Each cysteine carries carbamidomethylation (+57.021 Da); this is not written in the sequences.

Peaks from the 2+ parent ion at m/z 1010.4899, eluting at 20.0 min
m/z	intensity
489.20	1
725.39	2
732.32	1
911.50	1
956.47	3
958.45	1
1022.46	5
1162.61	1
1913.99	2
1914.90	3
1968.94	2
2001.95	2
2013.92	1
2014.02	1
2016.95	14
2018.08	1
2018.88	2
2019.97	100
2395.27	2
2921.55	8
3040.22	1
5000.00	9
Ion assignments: 725.39 -> y6, 911.50 -> y8, 489.20 -> b4, 732.32 -> b7, 2019.97 -> precursor
Peptide: PEFDSGVETFSVHTDKPK (0.60)
Neutral mass: 2018.965 Da

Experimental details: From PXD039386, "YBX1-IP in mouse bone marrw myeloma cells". Organism: Mus musculus. Proteins were cut into peptides with trypsin. Recorded with CID fragmentation (instrument: Q Exactive HF).